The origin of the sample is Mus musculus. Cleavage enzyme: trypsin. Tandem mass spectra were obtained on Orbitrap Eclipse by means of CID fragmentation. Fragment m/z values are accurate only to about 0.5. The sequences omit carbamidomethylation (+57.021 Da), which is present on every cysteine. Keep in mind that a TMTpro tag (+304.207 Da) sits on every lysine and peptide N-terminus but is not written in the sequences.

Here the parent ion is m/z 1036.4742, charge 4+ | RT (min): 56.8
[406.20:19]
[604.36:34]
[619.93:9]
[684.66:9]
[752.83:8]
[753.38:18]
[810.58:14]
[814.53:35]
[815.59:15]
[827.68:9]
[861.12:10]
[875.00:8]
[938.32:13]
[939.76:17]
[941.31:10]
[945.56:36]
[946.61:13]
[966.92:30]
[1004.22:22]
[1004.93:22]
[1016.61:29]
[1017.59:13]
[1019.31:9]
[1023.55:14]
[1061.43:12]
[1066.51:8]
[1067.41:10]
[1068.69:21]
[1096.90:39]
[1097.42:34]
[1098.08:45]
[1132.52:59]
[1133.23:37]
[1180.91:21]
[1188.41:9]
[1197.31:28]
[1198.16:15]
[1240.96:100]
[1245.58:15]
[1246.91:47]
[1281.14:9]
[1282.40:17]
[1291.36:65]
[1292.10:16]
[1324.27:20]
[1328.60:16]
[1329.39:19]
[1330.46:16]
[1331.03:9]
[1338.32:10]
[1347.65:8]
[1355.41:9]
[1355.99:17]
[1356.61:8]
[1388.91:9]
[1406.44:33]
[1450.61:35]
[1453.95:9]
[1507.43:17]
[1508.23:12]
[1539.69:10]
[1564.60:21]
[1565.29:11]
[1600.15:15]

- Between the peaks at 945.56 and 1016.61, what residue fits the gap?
  Peak-to-peak difference 71.05; matches alanine (A), residue mass 71.04.

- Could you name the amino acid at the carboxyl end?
  Arginine (R)

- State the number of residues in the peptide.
  Length: 32 residues.

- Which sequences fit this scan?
  #1 TPTPLMANDSTETSEAGEEEEDHEGDSENKER: 0.99

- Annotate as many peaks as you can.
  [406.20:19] b1
[604.36:34] b3
[619.93:9] y8 2+
[684.66:9] ?
[752.83:8] ?
[753.38:18] ?
[810.58:14] y11 2+
[814.53:35] b5
[815.59:15] b5 iso1
[827.68:9] y19 3+
[861.12:10] y20 3+
[875.00:8] y12 2+
[938.32:13] ?
[939.76:17] ?
[941.31:10] ?
[945.56:36] b6
[946.61:13] b6 iso1
[966.92:30] y23 3+ or b16-H2O 2+
[1004.22:22] ?
[1004.93:22] ?
[1016.61:29] b7
[1017.59:13] b7 iso1
[1019.31:9] ?
[1023.55:14] ?
[1061.43:12] ?
[1066.51:8] y6
[1067.41:10] ?
[1068.69:21] ?
[1096.90:39] y16 2+
[1097.42:34] ?
[1098.08:45] ?
[1132.52:59] y17 2+
[1133.23:37] ?
[1180.91:21] ?
[1188.41:9] ?
[1197.31:28] y18 2+
[1198.16:15] ?
[1240.96:100] y19 2+
[1245.58:15] b9
[1246.91:47] y31 3+
[1281.14:9] ?
[1282.40:17] ?
[1291.36:65] y20 2+
[1292.10:16] ?
[1324.27:20] ?
[1328.60:16] ?
[1329.39:19] ?
[1330.46:16] ?
[1331.03:9] ?
[1338.32:10] ?
[1347.65:8] ?
[1355.41:9] ?
[1355.99:17] y21 2+
[1356.61:8] ?
[1388.91:9] b23 2+
[1406.44:33] y22 2+
[1450.61:35] ?
[1453.95:9] ?
[1507.43:17] y24 2+
[1508.23:12] ?
[1539.69:10] ?
[1564.60:21] y25 2+
[1565.29:11] ?
[1600.15:15] y26 2+

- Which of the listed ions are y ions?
  y6, y8, y11, y12, y16, y17, y18, y19, y20, y21, y22, y24, y25, y26 and y31.

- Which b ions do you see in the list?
  b1, b3, b5, b6, b7, b9 and b23.

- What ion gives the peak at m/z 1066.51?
  Ion y6 is the peak at m/z 1066.51: the last 6 residues (SENKER), charge 1+.

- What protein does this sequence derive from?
  Synaptic vesicle membrane protein VAT-1 homolog-like (Vat1l, Q80TB8), residues 381 to 412; number of other genes with the same peptide: 1.